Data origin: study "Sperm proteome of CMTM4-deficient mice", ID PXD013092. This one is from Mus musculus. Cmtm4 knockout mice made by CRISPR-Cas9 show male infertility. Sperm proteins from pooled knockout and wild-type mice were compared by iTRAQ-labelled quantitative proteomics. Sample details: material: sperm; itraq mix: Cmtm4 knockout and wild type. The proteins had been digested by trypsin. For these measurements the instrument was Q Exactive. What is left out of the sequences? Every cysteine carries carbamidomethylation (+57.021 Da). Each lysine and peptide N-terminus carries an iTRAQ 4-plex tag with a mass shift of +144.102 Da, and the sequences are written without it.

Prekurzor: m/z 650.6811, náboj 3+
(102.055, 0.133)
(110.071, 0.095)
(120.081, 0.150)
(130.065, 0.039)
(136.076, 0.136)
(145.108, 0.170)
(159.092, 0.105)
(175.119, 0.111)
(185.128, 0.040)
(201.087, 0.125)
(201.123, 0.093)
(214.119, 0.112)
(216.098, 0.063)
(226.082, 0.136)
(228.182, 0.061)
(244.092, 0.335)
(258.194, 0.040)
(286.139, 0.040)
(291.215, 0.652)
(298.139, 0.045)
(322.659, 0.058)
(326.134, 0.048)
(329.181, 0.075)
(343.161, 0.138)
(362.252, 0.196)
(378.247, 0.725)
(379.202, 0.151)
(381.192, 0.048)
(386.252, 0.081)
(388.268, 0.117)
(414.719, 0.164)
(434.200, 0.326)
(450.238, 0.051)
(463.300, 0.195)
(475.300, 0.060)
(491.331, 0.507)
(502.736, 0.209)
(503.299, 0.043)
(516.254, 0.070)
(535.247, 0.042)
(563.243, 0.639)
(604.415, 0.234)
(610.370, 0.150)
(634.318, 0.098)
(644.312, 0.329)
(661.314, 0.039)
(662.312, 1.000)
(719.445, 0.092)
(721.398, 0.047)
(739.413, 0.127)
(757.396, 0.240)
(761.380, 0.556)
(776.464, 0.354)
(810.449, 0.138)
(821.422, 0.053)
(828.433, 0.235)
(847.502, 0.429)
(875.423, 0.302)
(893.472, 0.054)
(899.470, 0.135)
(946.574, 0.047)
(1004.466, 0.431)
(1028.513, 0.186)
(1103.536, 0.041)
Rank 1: SSDEVVNEVAGDILSK [99%]
Mods: only the fixed ones
Chemical formula: C77[13C]6H140N20[15N]2O31
Mass error: +0.9 ppm
Share of listed intensity explained: 64%
Cleavages seen: 13 of 15
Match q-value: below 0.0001
Annotation:
m/z 291.215: y1
m/z 378.247: y2
m/z 491.331: y3
m/z 604.415: y4
m/z 719.445: y5
m/z 776.464: y6
m/z 847.502: y7
m/z 946.574: y8
m/z 434.200: b3
m/z 563.243: b4
m/z 662.312: b5
m/z 761.380: b6
m/z 875.423: b7
m/z 1004.466: b8
m/z 1103.536: b9
m/z 535.247: a4
m/z 634.318: a5
m/z 201.123: internal-LS
m/z 214.119: internal-VN
m/z 216.098: internal-NE-CO
m/z 226.082: internal-NE-H2O
m/z 244.092: internal-NE
m/z 286.139: internal-GDI
m/z 343.161: internal-VNE
m/z 102.055: imm(E)
m/z 145.108: tag ion